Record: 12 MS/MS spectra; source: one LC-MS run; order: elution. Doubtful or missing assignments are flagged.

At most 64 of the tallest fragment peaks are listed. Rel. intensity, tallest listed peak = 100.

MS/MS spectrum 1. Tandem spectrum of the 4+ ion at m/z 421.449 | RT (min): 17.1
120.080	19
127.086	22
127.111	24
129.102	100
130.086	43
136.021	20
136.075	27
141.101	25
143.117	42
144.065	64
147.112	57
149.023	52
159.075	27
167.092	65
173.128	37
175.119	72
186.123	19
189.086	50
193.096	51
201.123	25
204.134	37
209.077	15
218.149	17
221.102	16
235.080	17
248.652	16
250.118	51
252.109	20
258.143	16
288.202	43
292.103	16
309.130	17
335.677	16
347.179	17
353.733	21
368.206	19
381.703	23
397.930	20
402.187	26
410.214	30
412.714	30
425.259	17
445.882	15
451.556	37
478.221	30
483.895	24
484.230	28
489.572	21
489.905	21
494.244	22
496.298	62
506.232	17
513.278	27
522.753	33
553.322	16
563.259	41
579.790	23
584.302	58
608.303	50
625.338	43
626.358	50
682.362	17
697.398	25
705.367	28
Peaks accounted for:
y1 +R: 175.119
y2 +L: 288.202
y3 +H: 425.259
y4 +A: 496.298
y4^2: 248.652
y5 +E: 625.338
y6^2 +H: 381.703
y10^2: 579.790
y8-17^2: 494.244
Proposed peptide: [Carbamidomethyl]-DTNHGPQNHEAHLR
Confidence in the match: weak, 40%
Could also be: DTNHGPQNH[Carbamidomethyl]EAHLR - very weak, 30%; none of these - very weak, 30%
Neutral mass: 1681.767 Da

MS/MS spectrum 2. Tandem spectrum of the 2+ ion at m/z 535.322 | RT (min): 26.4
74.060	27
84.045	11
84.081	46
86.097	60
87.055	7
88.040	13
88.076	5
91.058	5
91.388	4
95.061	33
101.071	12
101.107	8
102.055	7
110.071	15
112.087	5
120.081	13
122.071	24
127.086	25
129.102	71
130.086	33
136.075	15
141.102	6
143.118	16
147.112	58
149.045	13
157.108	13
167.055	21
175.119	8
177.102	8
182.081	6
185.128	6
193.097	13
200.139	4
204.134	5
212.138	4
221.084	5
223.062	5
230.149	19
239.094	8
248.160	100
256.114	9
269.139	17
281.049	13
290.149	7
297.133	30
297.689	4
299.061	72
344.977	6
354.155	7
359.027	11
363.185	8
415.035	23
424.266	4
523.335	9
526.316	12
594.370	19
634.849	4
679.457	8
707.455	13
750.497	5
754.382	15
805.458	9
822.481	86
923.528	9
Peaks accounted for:
y1 +K: 147.112
y2 +T: 248.160
y3 +D: 363.185
b4: 424.266
b5 +V: 523.335
b6 +A: 594.370
b6^2: 297.689
b7 +L: 707.455
b8 +D: 822.481
b9 +T: 923.528
y1-18: 129.102
y1-17: 130.086
y2-18: 230.149
b8-17: 805.458
a7: 679.457
parent-18^2: 526.316
immonium T: 74.060
immonium K-17: 84.081
immonium L/I: 86.097
immonium D: 88.040
immonium K: 101.107
immonium R-17: 112.087
Proposed peptide: RPVAVALDTK
Confidence in the match: very strong, 99%
Could also be: -
Mods: none
Molecular formula: C47H84N14O14
Bonds covered: 6 of 9
Neutral mass: 1068.629 Da

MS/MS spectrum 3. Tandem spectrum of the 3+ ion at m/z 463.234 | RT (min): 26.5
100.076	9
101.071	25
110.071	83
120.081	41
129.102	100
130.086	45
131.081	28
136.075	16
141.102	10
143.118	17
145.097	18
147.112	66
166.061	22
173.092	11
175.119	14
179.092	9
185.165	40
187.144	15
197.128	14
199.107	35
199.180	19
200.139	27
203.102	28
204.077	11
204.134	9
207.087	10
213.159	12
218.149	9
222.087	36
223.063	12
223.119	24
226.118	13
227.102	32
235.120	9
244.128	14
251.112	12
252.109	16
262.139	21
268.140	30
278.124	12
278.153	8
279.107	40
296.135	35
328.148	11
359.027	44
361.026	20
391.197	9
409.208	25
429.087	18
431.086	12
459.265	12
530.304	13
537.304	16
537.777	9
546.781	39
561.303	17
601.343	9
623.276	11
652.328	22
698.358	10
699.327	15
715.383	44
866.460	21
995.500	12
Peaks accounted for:
y1 +K: 147.112
y2 +D: 262.139
y3 +F: 409.208
y4 +K: 537.304
y5 +D: 652.328
y7 +TL: 866.460
y8 +E: 995.500
y9^2 +P: 546.781
b2 +[Carbamidomethyl]-TH: 296.135
b5 +PET: 623.276
y1-18: 129.102
y1-17: 130.086
y2-18: 244.128
y3-18: 391.197
y9-18^2: 537.777
b2-18: 278.124
a1: 131.081
a2: 268.140
int PET: 328.148
immonium H: 110.071
immonium F: 120.081
Proposed peptide: [Carbamidomethyl]-THPETLDKFDK
Confidence in the match: weak, 45%
Could also be: TH[Carbamidomethyl]PETLDKFDK - very weak, 25%; none of these - very weak, 30%
Neutral mass: 1386.680 Da

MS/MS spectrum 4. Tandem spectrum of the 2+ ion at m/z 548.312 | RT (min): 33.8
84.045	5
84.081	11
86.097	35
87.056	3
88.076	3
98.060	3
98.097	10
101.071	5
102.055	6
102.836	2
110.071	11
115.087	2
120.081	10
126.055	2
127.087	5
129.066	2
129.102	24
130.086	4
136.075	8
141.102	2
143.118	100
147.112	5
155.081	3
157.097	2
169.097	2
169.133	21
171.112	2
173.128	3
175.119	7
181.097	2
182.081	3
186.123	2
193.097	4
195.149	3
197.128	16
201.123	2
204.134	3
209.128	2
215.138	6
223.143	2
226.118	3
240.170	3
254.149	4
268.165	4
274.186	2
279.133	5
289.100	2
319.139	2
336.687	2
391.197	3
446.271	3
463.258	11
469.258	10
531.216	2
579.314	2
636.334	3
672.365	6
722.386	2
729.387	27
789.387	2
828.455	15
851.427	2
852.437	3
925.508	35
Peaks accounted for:
y1 +R: 175.119
y4 +TLG: 446.271
y6 +PE: 672.365
y6^2: 336.687
y7 +G: 729.387
y8 +V: 828.455
y9 +P: 925.508
y9^2: 463.258
b1 +[Carbamidomethyl]-I: 171.112
b2 +P: 268.165
a1: 143.118
a2: 240.170
int GP-28: 127.087
int VG-28: 129.102
int GP: 155.081
int VG: 157.097
int PV-28: 169.133
int PV: 197.128
int TL: 215.138
int PVG: 254.149
immonium E-18: 84.045
immonium L/I: 86.097
immonium E: 102.055
Proposed peptide: [Carbamidomethyl]-IPVGPETLGR
Confidence in the match: strong, 90%
Could also be: -
Mods: carbamidomethylation on the N-terminus
Molecular formula: C48H82N14O15
Bonds covered: 6 of 9
Neutral mass: 1094.609 Da

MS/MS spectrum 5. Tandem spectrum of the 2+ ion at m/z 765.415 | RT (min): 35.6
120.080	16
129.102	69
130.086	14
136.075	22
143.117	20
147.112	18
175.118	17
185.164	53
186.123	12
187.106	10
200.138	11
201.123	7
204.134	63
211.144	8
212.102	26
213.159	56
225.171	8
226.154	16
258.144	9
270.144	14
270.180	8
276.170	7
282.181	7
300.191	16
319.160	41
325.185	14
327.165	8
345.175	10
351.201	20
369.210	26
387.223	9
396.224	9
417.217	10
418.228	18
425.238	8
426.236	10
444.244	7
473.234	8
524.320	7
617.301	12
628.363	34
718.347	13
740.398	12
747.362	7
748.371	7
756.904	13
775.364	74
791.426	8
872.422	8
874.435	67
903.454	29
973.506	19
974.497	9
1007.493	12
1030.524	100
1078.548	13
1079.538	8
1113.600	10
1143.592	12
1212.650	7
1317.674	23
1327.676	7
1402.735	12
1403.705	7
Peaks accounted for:
y1 +R: 175.118
y3 +QN: 417.217
y5 +AE: 617.301
y6 +T: 718.347
y7 +G: 775.364
y8 +V: 874.435
y9 +V: 973.506
y10 +G: 1030.524
y11 +I: 1143.592
y13 +SS: 1317.674
b2 +LV: 213.159
b3 +S: 300.191
b4 +S: 387.223
b12: 1113.600
b3-18: 282.181
b4-18: 369.210
a2: 185.164
parent-17^2: 756.904
int VS: 187.106
int SI: 201.123
int SIG: 258.144
int IGV: 270.180
int SSIG: 345.175
Proposed peptide: LVSSIGVVGTAEQNR
Confidence in the match: very strong, 99%
Could also be: -
Mods: none
Molecular formula: C64H112N20O23
Bonds covered: 11 of 14
Neutral mass: 1528.815 Da

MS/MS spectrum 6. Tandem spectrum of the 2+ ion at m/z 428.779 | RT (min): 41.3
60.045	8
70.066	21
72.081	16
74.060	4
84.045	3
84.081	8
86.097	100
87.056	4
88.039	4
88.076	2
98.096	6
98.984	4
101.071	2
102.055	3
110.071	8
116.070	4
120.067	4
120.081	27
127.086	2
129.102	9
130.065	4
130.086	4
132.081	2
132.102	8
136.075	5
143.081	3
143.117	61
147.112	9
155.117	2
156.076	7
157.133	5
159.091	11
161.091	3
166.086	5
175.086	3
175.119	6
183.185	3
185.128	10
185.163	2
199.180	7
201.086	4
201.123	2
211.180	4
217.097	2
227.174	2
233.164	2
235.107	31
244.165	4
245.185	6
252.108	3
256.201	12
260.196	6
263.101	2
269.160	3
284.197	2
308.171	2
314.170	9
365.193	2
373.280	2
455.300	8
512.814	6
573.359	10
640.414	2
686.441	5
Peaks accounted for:
y1 +K: 147.112
y2 +L: 260.196
y3 +I: 373.280
y5 +AE: 573.359
y6 +L: 686.441
b2 +[Carbamidomethyl]-LL: 284.197
y1-18: 129.102
y1-17: 130.086
a1: 143.117
a2: 256.201
int LAE: 314.170
immonium E-18: 84.045
immonium K-17: 84.081
immonium L/I: 86.097
immonium E: 102.055
Proposed peptide: [Carbamidomethyl]-LLAEILK
Confidence in the match: weak, 50%
Could also be: [Carbamidomethyl]-LLAELLK - very weak, 15%; none of these - very weak, 35%
Neutral mass: 855.543 Da

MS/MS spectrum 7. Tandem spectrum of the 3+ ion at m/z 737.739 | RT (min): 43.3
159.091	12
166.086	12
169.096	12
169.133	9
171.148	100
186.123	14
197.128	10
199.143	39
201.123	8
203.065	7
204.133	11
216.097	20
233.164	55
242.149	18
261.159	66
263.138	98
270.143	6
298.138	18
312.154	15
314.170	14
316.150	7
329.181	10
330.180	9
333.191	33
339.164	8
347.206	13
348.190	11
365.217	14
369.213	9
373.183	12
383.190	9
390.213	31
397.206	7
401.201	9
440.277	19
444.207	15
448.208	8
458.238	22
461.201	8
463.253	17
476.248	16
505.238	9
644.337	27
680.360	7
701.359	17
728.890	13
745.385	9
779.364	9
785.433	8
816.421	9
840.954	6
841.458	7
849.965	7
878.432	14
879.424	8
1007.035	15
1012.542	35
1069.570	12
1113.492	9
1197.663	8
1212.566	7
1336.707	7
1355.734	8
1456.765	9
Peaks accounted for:
y2 +WK: 333.191
y5 +PVD: 644.337
y6 +T: 745.385
y7 +A: 816.421
y9 +PV: 1012.542
y10 +K[Carbamidomethyl]: 1197.663
y12 +GT: 1355.734
y13 +T: 1456.765
y13^2: 728.890
y14^2 +L: 785.433
y18^2: 1007.035
b2 +VV: 199.143
b3 +D: 314.170
b4 +S: 401.201
y3-17^2: 216.097
y15-17^2: 840.954
b4-18: 383.190
a2: 171.148
int ATP: 270.143
int DSL-18: 298.138
int PVD: 312.154
int DSL: 316.150
int SLQ: 329.181
int PVAT: 369.213
int DSLQ: 444.207
immonium W: 159.091
y15-17^2 M+1: 841.458
Proposed peptide: VVDSLQLTGTK[Carbamidomethyl]PVATPVDWK
Confidence in the match: weak, 55%
Could also be: VVDSLQLTGTKPVATPVDWK[Carbamidomethyl] - very weak, 15%; none of these - very weak, 30%
Neutral mass: 2210.195 Da

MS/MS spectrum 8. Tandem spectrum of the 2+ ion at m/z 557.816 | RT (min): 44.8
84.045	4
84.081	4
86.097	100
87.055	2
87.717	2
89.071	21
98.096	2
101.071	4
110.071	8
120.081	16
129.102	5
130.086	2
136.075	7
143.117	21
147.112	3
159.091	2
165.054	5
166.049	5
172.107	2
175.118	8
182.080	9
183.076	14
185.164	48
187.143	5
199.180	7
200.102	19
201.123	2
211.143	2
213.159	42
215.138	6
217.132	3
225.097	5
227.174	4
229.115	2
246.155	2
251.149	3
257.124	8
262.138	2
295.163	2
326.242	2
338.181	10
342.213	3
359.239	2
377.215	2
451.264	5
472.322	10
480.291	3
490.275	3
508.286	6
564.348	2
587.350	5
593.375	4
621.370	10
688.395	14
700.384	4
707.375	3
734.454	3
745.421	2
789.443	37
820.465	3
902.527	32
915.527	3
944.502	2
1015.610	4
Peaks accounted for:
y1 +Y: 182.080
y2 +I: 295.163
y6: 745.421
y8 +GL: 915.527
b2 +AQ: 200.102
b3 +G: 257.124
b7: 707.375
b8 +I: 820.465
b2-17: 183.076
a2: 172.107
int ISH: 338.181
int LISH: 451.264
immonium Q-17: 84.045
immonium L/I: 86.097
immonium Q: 101.071
immonium H: 110.071
immonium Y: 136.075
Proposed peptide: AQGLISHIIY
Confidence in the match: moderate, 70%
Could also be: none of these - very weak, 30%
Neutral mass: 1113.617 Da

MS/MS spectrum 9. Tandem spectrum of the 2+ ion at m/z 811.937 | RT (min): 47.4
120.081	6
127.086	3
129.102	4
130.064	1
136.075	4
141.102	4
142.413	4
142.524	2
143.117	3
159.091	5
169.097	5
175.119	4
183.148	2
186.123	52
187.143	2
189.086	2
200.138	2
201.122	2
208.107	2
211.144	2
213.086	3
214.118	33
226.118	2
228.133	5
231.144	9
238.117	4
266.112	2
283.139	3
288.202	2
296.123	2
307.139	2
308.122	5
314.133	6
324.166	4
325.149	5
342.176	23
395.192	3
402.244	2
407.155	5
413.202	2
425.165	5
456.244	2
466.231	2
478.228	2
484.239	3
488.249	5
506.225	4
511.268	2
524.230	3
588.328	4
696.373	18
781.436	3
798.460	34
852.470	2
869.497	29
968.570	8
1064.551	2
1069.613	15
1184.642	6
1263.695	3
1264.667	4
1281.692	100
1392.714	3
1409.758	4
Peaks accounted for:
y1 +R: 175.119
y2 +L: 288.202
y3 +N: 402.244
y4 +W: 588.328
y6 +PI: 798.460
y7 +A: 869.497
y8 +V: 968.570
y9 +T: 1069.613
y10 +D: 1184.642
y11 +P: 1281.692
y12 +Q: 1409.758
b2 +NV: 214.118
b3 +Q: 342.176
y6-17: 781.436
y7-17: 852.470
y11-17: 1264.667
y12-17: 1392.714
y12-18^2: 696.373
b3-18: 324.166
b3-17: 325.149
a2: 186.123
int AP-28: 141.102
int AP: 169.097
int PI-28: 183.148
int VQ-28: 200.138
int TV: 201.122
int PI: 211.144
int PD: 213.086
int QP: 226.118
int VQ: 228.133
int PDT-18: 296.123
int PDT: 314.133
int PDTV: 413.202
int PDTVA: 484.239
int PIWN: 511.268
immonium W: 159.091
Proposed peptide: NVQPDTVAPIWNLR
Confidence in the match: very strong, 99%
Could also be: -
Mods: none
Molecular formula: C73H115N21O21
Bonds covered: 11 of 13
Neutral mass: 1621.859 Da

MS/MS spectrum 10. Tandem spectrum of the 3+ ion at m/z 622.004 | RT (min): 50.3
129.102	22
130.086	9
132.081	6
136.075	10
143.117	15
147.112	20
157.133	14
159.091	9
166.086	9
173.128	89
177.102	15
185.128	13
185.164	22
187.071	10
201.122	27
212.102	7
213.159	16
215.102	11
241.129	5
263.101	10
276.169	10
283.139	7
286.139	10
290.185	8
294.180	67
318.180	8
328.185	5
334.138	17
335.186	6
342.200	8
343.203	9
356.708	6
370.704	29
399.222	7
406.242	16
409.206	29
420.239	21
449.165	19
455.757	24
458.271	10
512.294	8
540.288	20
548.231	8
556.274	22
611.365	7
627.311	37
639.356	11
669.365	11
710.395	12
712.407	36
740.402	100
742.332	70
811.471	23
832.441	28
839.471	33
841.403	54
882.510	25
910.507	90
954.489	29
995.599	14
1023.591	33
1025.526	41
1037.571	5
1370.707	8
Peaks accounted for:
y1 +K: 147.112
y2 +F: 294.180
y3 +D: 409.206
y4 +F: 556.274
y5 +A: 627.311
y6 +D: 742.332
y7 +V: 841.403
y8 +L: 954.489
y9 +A: 1025.526
y15^2: 832.441
b2 +TV: 201.122
b4 +TR: 458.271
b6 +PN: 669.365
b6^2: 335.186
b7 +A: 740.402
b7^2: 370.704
b8 +V: 839.471
b8^2: 420.239
b9 +A: 910.507
b9^2: 455.757
b10 +L: 1023.591
b10^2: 512.294
y1-18: 129.102
y1-17: 130.086
y2-18: 276.169
a2: 173.128
a7: 712.407
a8: 811.471
a9: 882.510
a10: 995.599
int AL-28: 157.133
int AL: 185.128
int LV-28: 185.164
int DA: 187.071
int PN: 212.102
int LV: 213.159
int VD: 215.102
int FD: 263.101
int PNA: 283.139
int VDA: 286.139
int LVD: 328.185
int DAF: 334.138
int ALVD: 399.222
int DAFD: 449.165
Proposed peptide: TVTRPNAVALVDAFDFK
Confidence in the match: very strong, 99%
Could also be: -
Mods: none
Molecular formula: C85H134N22O25
Bonds covered: 13 of 16
Neutral mass: 1862.990 Da

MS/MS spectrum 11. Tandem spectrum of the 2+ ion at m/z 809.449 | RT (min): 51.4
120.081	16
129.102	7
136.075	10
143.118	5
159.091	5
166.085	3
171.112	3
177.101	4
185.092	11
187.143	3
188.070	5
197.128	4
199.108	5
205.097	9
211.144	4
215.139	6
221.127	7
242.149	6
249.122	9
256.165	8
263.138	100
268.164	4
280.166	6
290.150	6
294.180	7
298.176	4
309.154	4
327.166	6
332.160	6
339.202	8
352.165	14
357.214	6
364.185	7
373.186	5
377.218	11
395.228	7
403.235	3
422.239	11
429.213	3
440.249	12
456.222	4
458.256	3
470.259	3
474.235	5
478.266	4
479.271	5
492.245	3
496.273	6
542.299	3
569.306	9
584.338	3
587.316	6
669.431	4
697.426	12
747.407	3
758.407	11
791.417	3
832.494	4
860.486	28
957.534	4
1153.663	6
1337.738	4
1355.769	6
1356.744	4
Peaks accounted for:
y1 +F: 166.085
y2 +P: 263.138
y3 +T: 364.185
y7: 758.407
b6: 584.338
b7 +I: 697.426
b8 +Y: 860.486
b9 +P: 957.534
b9^2: 479.271
b11 +PV: 1153.663
b13 +TT: 1355.769
b2-17: 211.144
b8-17^2: 422.239
b13-18: 1337.738
a7: 669.431
a8: 832.494
int GI-28: 143.118
int GI: 171.112
int PV: 197.128
int TP: 199.108
int IAG: 242.149
int PVT-18: 280.166
int PPV: 294.180
int PVT: 298.176
int PPVT: 395.228
int PPVTT: 496.273
immonium F: 120.081
immonium Y: 136.075
Proposed peptide: KVDIAGIYPPVTTPF
Confidence in the match: very strong, 99%
Could also be: -
Mods: none
Molecular formula: C78H120N16O21
Bonds covered: 8 of 14
Neutral mass: 1616.883 Da

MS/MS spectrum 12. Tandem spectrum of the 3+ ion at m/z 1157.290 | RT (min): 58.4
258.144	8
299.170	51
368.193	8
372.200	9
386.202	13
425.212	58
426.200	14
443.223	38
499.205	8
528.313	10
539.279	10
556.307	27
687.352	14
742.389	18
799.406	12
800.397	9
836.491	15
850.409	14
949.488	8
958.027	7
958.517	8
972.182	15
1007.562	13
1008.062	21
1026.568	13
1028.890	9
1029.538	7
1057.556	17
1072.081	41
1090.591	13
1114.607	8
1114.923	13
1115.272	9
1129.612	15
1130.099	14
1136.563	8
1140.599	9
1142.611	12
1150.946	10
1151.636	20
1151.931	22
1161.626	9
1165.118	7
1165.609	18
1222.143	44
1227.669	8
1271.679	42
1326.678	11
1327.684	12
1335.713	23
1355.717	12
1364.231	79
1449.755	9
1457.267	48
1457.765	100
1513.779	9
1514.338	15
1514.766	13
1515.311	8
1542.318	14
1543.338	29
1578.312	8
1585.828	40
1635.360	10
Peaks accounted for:
y9: 1057.556
y31^2: 1635.360
y31^3: 1090.591
b4: 368.193
b11: 1029.538
y29-18^2: 1542.318
y30-17^2: 1578.312
parent-18^3: 1150.946
Proposed peptide: QAPAPTAHAALPHLLHASGRTLEAVQDLLEQGR isolated at M+1
Confidence in the match: weak, 55%
Could also be: none of these - weak, 45%
Neutral mass: 3468.848 Da (M+1 peak)

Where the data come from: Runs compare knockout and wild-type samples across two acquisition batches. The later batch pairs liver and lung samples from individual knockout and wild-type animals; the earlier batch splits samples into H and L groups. Sample conditions: material: liver. The sample was digested using trypsin. Fragmentation type: HCD.